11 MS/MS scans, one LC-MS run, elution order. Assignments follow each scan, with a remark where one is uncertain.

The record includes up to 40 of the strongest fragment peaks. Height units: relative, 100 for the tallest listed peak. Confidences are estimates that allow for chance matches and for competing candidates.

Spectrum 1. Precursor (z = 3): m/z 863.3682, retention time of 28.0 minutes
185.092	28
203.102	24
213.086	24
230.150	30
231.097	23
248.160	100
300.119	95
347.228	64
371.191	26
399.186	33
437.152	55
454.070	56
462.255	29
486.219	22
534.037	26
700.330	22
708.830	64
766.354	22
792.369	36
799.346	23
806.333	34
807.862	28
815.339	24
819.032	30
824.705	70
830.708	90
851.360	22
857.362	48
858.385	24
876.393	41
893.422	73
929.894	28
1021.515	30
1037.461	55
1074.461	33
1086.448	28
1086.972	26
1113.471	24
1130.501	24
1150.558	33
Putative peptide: ETSVSKEDT[+79.9663]DHEEKTSNEDVTK
Posterior probability: 98%
Modified residues: phosphorylation on T9
Precursor error: +0.7 ppm
Share of listed intensity explained: 70%
Protein's organism: Macaca mulatta
Order not fixed by the main ion series: E1-T2, S3-V4, S5-D8, T9-D10, H11-E12, S16-E18, T21-K22
Matched peaks:
y2+	248.16
y3+	347.23
y4+	462.26
y7+	792.37
y8+	893.42
y9+	1021.52
y10+	1150.56
y12++	708.83
y18++	1086.45
b2+	231.10
b8+	876.39
y2-H2O+	230.15
y14-H3PO4++	807.86
y16-H3PO4++	929.89
y18-H3PO4++	1037.46
y20-H3PO4++	1130.50
b2-H2O+	213.09
b3-H2O+	300.12
b4-H2O+	399.19
b5-H2O+	486.22
b8-H2O+	858.39
b10-H3PO4+	1074.46
b14-H3PO4++	799.35
a2+	203.10
p-H3PO4+++	830.71
p-H2O+++	857.36

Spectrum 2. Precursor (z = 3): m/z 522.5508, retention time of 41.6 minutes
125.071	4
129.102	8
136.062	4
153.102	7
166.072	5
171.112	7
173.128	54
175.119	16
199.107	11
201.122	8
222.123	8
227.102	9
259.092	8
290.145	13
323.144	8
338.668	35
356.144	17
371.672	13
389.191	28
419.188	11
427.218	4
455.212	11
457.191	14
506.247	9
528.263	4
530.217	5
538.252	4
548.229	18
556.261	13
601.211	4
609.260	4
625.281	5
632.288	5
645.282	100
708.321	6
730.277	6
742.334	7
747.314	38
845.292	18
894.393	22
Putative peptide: TPEEVS[+79.9663]TPPEEDR
Posterior probability: 50%
Lower-ranked matches: TPEEVST[+79.9663]PPEEDR (confidence 45%)
Matched peaks for the leading candidate:
y1+	175.12
y2+	290.15
y3+	419.19
y4+	548.23
y5+	645.28
y5++	323.14
y6+	742.33
y6++	371.67
b2+	199.11
b4+	457.19
b5+	556.26
y4-H2O+	530.22
b5-H2O+	538.25
b6-H3PO4+	625.28
a2+	171.11
a5+	528.26
int(PE)	227.10
int(EE)	259.09
int(PEE)	356.14
int(PEEV)	455.21

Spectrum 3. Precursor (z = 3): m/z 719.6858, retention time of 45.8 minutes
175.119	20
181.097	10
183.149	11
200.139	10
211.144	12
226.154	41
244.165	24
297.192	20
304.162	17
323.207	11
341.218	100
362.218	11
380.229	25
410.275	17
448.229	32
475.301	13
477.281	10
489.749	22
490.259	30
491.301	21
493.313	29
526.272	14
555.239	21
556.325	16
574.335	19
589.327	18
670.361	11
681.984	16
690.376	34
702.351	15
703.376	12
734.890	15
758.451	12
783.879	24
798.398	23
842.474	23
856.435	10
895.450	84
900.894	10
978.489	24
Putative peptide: IPAKT[+79.9663]PPAPKT[+79.9663]PPSSGEPPK
Posterior probability: 90%
Modified residues: phosphorylation on T5 and phosphorylation on T11
Precursor error: +1.7 ppm
Share of listed intensity explained: 65%
Order not fixed by the main ion series: A3-K4, P6-A8, P9-T11, P13-E17, P19-K20
Matched peaks:
y2+	244.17
y3+	341.22
y8+	798.40
y9+	895.45
y9++	448.23
y15++	783.88
y19+++	681.98
b2+	211.14
b4+	410.28
b8+	856.44
y2-H2O+	226.15
y3-H2O+	323.21
y10-H3PO4+	978.49
y10-H3PO4++	489.75
y15-H3PO4++	734.89
b5-H3PO4+	493.31
b8-H3PO4+	758.45
a2+	183.15
int(AK)	200.14
int(PAK)	297.19
int(PPAPK)	491.30
int(PPSSGE)	555.24

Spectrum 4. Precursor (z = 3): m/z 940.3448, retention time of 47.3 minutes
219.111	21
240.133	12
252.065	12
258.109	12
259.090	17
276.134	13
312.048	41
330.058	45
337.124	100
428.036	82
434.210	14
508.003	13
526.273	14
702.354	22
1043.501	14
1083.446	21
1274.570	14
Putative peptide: AFGESSTES[+79.9663]DEEEEEGC[+57.0215]GHTHC[+57.0215]VR
Posterior probability: 20%
Lower-ranked matches: AFGESS[+79.9663]TESDEEEEEGC[+57.0215]GHTHC[+57.0215]VR (confidence 15%); AFGES[+79.9663]STESDEEEEEGC[+57.0215]GHTHC[+57.0215]VR (confidence 15%); AFGESST[+79.9663]ESDEEEEEGC[+57.0215]GHTHC[+57.0215]VR (confidence 10%); another sequence or form (confidence 40%)
Matched peaks for the leading candidate:
y3+	434.21
y9+	1083.45
b2+	219.11
b3+	276.13

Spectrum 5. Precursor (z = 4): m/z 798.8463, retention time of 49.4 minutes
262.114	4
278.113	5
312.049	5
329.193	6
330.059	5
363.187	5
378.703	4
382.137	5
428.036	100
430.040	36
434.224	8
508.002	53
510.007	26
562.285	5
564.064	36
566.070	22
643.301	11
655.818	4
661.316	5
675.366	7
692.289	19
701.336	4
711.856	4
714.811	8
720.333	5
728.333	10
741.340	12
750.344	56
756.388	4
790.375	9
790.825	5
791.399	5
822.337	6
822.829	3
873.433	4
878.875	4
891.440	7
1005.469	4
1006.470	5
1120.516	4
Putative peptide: GSSQPASHKGS[+79.9663]PEPSEINSDDNTDLQASEK
Posterior probability: 55%
Lower-ranked matches: GSSQPAS[+79.9663]HKGSPEPSEINSDDNTDLQASEK (confidence 10%); GSS[+79.9663]QPASHKGSPEPSEINSDDNTDLQASEK (confidence 10%); GS[+79.9663]SQPASHKGSPEPSEINSDDNTDLQASEK (confidence 5%); another sequence or form (confidence 20%)
Matched peaks for the leading candidate:
y3+	363.19
y4+	434.22
y5+	562.29
y6+	675.37
y8+	891.44
y10+	1120.52
b16++	822.34
b17++	878.88
y8-H2O+	873.43
b11-H3PO4+	1006.47

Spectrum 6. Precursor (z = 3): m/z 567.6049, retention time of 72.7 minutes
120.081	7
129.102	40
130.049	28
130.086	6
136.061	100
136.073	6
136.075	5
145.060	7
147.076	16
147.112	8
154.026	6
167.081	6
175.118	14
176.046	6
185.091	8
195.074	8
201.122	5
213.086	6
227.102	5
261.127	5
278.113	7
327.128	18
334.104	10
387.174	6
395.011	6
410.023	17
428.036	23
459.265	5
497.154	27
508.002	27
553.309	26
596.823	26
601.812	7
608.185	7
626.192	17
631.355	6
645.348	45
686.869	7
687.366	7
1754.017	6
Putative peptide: ETT[+79.9663]PSSTFTGIRPAR
Posterior probability: 85%
Lower-ranked matches: another sequence or form (confidence 15%)
Modified residues: phosphorylation on T3
Precursor error: -0.1 ppm
Share of listed intensity explained: 24%
Order not fixed by the main ion series: E1-T3, S6-T7, F8-A14
Matched peaks:
y1+	175.12
y8++	459.27
y10++	553.31
y11++	596.82
y12++	645.35
y13-H3PO4++	686.87
b2-H2O+	213.09
immonium F	120.08
y13-H3PO4++ M+1	687.37

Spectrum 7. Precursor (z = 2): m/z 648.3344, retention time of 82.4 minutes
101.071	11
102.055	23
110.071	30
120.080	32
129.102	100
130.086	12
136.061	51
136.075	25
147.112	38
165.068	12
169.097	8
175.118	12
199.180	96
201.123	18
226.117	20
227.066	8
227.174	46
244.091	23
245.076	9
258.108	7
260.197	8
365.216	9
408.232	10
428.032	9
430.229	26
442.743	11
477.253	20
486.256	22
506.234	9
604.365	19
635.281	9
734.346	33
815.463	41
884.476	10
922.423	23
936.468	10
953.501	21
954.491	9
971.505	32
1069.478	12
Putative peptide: LLSS[+79.9663]PNSASVLK
Posterior probability: 98%
Modified residues: phosphorylation on S4
Precursor error: +0.7 ppm
Share of listed intensity explained: 49%
Protein's organism: Macaca mulatta
Order not fixed by the main ion series: S3-S4, P5-N6, S7-V10
Matched peaks:
y1+	147.11
y2+	260.20
y6+	604.37
y8+	815.46
y8++	408.23
y10+	1069.48
b2+	227.17
y1-H2O+	129.10
y1-NH3+	130.09
y9-H3PO4+	884.48
y9-H3PO4++	442.74
y10-H3PO4+	971.51
y10-H3PO4++	486.26
a2+	199.18

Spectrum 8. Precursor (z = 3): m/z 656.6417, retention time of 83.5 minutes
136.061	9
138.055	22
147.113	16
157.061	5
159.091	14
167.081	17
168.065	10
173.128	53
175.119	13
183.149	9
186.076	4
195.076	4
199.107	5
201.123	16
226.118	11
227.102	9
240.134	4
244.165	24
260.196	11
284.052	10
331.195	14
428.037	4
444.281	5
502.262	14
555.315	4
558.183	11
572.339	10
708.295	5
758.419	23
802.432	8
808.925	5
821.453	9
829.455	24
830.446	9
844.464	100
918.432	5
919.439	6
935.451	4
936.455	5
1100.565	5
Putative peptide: SS[+79.9663]PETGKTGDVAWQISPK
Posterior probability: 75%
Lower-ranked matches: S[+79.9663]SPETGKTGDVAWQISPK (confidence 20%)
Matched peaks for the leading candidate:
y1+	147.11
y2+	244.17
y3+	331.20
y4+	444.28
y5+	572.34
y6+	758.42
y7+	829.46
y10+	1100.57
y15++	808.93
y5-NH3+	555.32
b2-H3PO4+	157.06
immonium W	159.09

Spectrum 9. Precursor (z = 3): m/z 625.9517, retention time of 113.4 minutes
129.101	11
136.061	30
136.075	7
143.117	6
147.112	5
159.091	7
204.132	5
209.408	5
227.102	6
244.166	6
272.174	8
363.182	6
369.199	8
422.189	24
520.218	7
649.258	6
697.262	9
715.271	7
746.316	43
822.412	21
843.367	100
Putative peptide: WLAES[+79.9663]PVGLPPEEEDK
Posterior probability: 90%
Modified residues: phosphorylation on S5
Precursor error: -0.3 ppm
Share of listed intensity explained: 76%
Order not fixed by the main ion series: W1-L9, E13-D15
Matched peaks:
y1+	147.11
y4+	520.22
y5+	649.26
y6+	746.32
y7+	843.37
y7++	422.19
y1-H2O+	129.10
b8-H3PO4+	822.41
a2+	272.17
int(PE)	227.10
int(PPEEED)	697.26
immonium W	159.09

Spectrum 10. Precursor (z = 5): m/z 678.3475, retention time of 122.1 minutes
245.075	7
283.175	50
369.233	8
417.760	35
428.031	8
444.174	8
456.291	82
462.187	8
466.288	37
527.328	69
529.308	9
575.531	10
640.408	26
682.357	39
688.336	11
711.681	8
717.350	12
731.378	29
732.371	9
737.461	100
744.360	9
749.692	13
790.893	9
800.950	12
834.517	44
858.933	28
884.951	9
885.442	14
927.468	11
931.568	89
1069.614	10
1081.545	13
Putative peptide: LPPGKPGVGDVSRPFS[+79.9663]PPIHSSS[+79.9663]PPPIAPLAR
Posterior probability: 50%
Lower-ranked matches: LPPGKPGVGDVSRPFS[+79.9663]PPIHS[+79.9663]SSPPPIAPLAR (confidence 15%); LPPGKPGVGDVS[+79.9663]RPFSPPIHSSS[+79.9663]PPPIAPLAR (confidence 10%); LPPGKPGVGDVSRPFS[+79.9663]PPIHSS[+79.9663]SPPPIAPLAR (confidence 5%); another sequence or form (confidence 20%)
Matched peaks for the leading candidate:
y4+	456.29
y5+	527.33
y6+	640.41
y7+	737.46
y7++	369.23
y8+	834.52
y8++	417.76
y9+	931.57
y9++	466.29
y16++	858.93
b17++	884.95
y10-NH3+	1081.55
int(PGK)	283.18

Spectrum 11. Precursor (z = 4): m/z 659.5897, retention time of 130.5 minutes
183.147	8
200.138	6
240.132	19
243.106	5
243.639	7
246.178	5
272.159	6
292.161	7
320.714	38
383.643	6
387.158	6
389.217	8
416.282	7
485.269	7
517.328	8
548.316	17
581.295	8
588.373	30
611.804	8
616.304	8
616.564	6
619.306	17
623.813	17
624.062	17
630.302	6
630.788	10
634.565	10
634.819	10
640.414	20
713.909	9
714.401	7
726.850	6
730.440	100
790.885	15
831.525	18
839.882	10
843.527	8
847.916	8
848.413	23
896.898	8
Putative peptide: TKEQAS[+79.9663]HLGGAVFSGAGNIAAATGLVK
Posterior probability: 55%
Lower-ranked matches: T[+79.9663]KEQASHLGGAVFSGAGNIAAATGLVK (confidence 25%); TKEQASHLGGAVFS[+79.9663]GAGNIAAATGLVK (confidence 10%)
Matched peaks for the leading candidate:
y2+	246.18
y4+	416.28
y5+	517.33
y6+	588.37
y8+	730.44
y9+	843.53
b12++	630.30
b17++	839.88
b18++	896.90
b12-H3PO4++	581.30
b15-H3PO4++	726.85
b17-H3PO4++	790.89
b18-H3PO4++	847.92
int(AGN)	243.11
int(TGL)	272.16

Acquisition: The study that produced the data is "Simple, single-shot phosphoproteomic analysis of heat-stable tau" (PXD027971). The study's record names Macaca mulatta and Rattus norvegicus. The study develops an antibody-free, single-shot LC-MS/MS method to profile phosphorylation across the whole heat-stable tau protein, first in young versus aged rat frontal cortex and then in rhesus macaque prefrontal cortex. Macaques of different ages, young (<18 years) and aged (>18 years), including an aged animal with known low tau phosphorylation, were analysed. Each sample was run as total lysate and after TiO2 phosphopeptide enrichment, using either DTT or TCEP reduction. Experimental condition: material: dorsolateral prefrontal cortex; time: 7 years of age; age group: young; extract: heat-stable fraction, TiO2 phosphopeptide enrichment. Protease used: trypsin. The mass spectrometer was Q Exactive.